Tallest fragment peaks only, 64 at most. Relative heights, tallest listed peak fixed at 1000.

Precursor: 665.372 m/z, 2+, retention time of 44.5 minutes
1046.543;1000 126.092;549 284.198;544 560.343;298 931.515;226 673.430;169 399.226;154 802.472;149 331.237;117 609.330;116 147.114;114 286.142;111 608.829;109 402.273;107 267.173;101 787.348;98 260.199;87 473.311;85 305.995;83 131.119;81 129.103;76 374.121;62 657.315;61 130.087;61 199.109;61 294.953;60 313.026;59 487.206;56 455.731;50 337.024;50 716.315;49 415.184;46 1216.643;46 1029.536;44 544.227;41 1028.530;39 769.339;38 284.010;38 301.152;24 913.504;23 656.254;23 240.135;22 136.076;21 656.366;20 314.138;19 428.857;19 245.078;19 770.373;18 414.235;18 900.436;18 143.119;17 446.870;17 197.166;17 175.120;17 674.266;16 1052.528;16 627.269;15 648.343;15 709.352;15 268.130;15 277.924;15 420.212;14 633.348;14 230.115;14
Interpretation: LK(+42.01)DEEISAAAIK
P(correct): 0.80
Not ruled out: (+42.01)-LKDEEISAAAIK [0.15]
The site of the modification is ambiguous.
Protein's organism: Homo sapiens
Peaks accounted for under the best match: 1046.543 [y10]; 126.092 [immonium K(ac)-NH3]; 284.198 [b2]; 560.343 [y6]; 931.515 [y9]; 673.430 [y7]; 399.226 [b3]; 802.472 [y8]; 331.237 [y3]; 609.330 [y11++ isotope]; 147.114 [y1]; 286.142 [internal-K(+42.01)D]; 608.829 [y11++]; 402.273 [y4]; 267.173 [b2-NH3]; 260.199 [y2]; 473.311 [y5]; 129.103 [y1-H2O]; 374.121 [internal-DEE]; 657.315 [b5]; 130.087 [y1-NH3]; 487.206 [internal-DEEI]; 455.731 [b8-H2O++]; 415.184 [internal-K(+42.01)DE]; 1216.643 [y11]; 1029.536 [y10-H2O isotope]; 544.227 [internal-K(+42.01)DEE]; 1028.530 [y10-H2O]; 301.152 [internal-SAAA]; 913.504 [y9-H2O]; 656.366 [parent-H2O++]; 245.078 [internal-DE]; 143.119 [immonium K(ac)]; 1052.528 [b10-H2O]; 420.212 [b7-H2O++]; 230.115 [internal-SAA]

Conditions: The sample material stems from Homo sapiens. Digestion enzyme: trypsin. Peptides were fragmented with HCD.